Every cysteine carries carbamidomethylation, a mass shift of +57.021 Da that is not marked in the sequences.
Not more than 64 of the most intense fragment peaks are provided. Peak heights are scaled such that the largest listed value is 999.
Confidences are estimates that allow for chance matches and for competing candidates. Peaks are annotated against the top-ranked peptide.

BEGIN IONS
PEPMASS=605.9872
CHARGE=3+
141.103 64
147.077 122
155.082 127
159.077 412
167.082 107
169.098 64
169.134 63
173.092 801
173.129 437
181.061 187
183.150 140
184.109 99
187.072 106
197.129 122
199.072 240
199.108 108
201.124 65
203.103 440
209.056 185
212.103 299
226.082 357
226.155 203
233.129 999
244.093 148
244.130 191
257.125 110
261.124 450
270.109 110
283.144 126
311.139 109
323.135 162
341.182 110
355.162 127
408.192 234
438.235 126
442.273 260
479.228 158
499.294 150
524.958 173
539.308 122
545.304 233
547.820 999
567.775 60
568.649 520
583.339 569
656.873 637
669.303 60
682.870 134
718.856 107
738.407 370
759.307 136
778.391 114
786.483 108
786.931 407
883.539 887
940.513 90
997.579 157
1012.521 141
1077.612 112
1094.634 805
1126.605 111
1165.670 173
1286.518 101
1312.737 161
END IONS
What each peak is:
545.304: y4
786.483: y6 +KI
883.539: y7 +P
442.273: y7++
997.579: y8 +N
499.294: y8++
1094.634: y9 +P
547.820: y9++
1165.670: y10 +A
583.339: y10++
1312.737: y11 +F
656.873: y11++
738.407: y12++ +Y
786.931: y13++ +P
524.958: y13+++
244.093: b2 +EN
1077.612: y9-NH3
539.308: y9-NH3++
226.082: b2-H2O
323.135: b3-H2O
141.103: int. AP-CO
169.098: int. AP
184.109: int. NP-CO
212.103: int. NP
226.155: int. PK
233.129: int. PY-CO
261.124: int. PY
283.144: int. YF-CO
311.139: int. YF
408.192: int. PYF
479.228: int. PYFA
Potential peptides:
#1 ENPYFAPNPKIIRQE | secure, 99%
Monoisotopic mass: 1814.9315 Da; Mass error: +4.5 ppm; Explained intensity: 62%; Bonds covered: 9 of 14; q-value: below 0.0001; Species: Mus musculus; Precursor neutral mass: 1814.940 Da

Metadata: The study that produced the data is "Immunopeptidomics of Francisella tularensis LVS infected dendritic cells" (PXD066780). MHC-II (I-Ab) complexes were immunoprecipitated with Y-3P antibody, acid-eluted and cleaned by SCX and C18 solid-phase extraction. Bacterial pellets were lysed in SDC and digested with Lys-C/trypsin. Nano-LC C18 reversed phase with positive-mode HCD DDA on a Q Exactive. Protease treatment was omitted before the peptides were measured. Instrument of acquisition: Q Exactive.